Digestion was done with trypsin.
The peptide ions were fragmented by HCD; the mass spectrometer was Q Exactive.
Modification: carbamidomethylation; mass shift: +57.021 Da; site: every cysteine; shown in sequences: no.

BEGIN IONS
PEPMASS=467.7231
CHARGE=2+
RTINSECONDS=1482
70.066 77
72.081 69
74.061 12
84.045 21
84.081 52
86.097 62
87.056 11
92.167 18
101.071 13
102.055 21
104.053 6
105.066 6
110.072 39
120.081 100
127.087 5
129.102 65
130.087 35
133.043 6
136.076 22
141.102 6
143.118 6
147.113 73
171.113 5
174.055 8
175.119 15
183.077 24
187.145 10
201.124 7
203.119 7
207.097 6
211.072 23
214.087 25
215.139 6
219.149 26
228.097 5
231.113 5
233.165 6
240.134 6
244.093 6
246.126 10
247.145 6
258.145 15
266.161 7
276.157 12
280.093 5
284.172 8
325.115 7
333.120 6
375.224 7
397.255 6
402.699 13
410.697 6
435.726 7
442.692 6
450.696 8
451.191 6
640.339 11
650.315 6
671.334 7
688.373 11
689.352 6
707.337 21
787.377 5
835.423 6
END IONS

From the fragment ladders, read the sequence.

Precursor record: m/z 467.7231 | charge 2+ | neutral mass 933.432 Da.

y fragments, read from the C-terminus, starting with one water and one proton (19.018):
y1 147.113: +128.095 = K
y2 284.172: +137.059 = H
y3 397.255: +113.083 = L/I
y5 640.339: +243.084 = a mass that would fit D + Q, or E + N, or G + W
y6 787.377: +147.038 = M(+15.99)
Remainder from the last y ion to MH+: 147.06 = F

Sequence with mass gaps: FM[Oxidation]<gap 243.084>LHK. Any L could be I.

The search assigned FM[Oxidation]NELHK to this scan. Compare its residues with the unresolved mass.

Gap 243.084 -> NE (243.086)
The peptide's calculated mass is 933.438 Da.

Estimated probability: 90%
Interpreted peaks:
m/z 84.045: Imm-E-H2O
m/z 84.081: Imm-K-NH3
m/z 86.097: Imm-L/I
m/z 87.056: Imm-N
m/z 102.055: Imm-E
m/z 104.053: Imm-M
m/z 110.072: Imm-H
m/z 120.081: Imm-F
m/z 129.102: y1-H2O
m/z 130.087: y1-NH3
m/z 147.113: y1
m/z 231.113: b2-CH4SO
m/z 266.161: y2-H2O
m/z 284.172: y2
m/z 397.255: y3
m/z 435.726: precursor-CH4SO(2+)
m/z 640.339: y5
m/z 787.377: y6